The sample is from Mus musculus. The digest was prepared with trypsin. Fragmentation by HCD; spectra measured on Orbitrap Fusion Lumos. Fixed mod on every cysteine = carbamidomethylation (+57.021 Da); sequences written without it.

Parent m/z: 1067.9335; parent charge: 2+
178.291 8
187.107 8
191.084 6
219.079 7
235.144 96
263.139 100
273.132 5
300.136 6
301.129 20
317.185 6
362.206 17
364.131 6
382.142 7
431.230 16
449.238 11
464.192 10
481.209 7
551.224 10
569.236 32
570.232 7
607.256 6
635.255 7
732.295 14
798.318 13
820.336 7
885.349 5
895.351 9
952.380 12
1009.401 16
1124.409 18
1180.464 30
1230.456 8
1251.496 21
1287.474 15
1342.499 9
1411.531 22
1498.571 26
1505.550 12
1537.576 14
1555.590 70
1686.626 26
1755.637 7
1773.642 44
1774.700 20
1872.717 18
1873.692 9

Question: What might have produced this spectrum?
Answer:
  YVVSMGSCANGGGYYHYSY (99%)

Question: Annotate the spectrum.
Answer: 187.107 internal-VS, 191.084 internal-SM-CO, 219.079 internal-SM, 235.144 a2, 263.139 b2, 273.132 internal-YH-CO, 301.129 internal-YH, 362.206 b3, 431.230 b4-H2O, 449.238 b4, 464.192 internal-YYH, 551.224 y4-H2O, 569.236 y4, 732.295 y5, 895.351 y6, 952.380 y7, 1009.401 y8, 1180.464 y10, 1251.496 y11, 1411.531 y12, 1498.571 y13, 1537.576 y14-H2O, 1555.590 y14, 1686.626 y15, 1755.637 y16-H2O, 1773.642 y16, 1872.717 y17

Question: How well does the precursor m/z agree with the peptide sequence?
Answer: Theoretical m/z = 1067.9353, thus error = -1.7 ppm.

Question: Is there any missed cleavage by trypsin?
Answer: No site was missed.